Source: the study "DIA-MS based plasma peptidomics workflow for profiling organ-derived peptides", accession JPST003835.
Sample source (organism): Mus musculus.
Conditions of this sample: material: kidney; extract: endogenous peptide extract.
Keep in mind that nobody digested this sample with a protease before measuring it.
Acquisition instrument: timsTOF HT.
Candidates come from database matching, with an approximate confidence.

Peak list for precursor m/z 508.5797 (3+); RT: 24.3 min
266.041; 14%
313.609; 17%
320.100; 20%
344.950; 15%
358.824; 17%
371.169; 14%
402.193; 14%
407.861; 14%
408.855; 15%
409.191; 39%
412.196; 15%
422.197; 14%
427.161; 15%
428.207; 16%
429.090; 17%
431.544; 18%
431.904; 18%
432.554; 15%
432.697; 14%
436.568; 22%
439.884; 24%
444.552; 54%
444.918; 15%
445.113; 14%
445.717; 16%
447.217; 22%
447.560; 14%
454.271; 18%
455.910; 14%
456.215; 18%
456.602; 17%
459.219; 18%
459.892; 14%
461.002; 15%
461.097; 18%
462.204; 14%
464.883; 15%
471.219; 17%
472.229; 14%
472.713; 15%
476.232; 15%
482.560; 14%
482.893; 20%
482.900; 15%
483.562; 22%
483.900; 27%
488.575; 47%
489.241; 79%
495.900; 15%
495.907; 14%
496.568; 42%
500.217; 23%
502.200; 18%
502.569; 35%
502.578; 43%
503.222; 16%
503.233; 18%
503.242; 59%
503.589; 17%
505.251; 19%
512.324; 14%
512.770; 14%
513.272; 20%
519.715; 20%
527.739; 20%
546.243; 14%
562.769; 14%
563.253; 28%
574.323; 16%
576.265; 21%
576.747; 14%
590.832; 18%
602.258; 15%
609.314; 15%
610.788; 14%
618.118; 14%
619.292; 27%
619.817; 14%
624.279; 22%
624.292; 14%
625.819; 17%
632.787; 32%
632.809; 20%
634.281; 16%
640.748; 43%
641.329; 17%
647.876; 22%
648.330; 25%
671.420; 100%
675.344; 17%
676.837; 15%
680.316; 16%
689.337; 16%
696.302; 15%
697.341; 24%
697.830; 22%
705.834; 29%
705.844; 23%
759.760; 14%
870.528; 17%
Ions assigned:
* 574.323 = y7
* 634.281 = b7
* 502.578 = precursor-H2O(3+)
Peptide matches:
1) CAVVSSSGQMLGSGLGA: 60%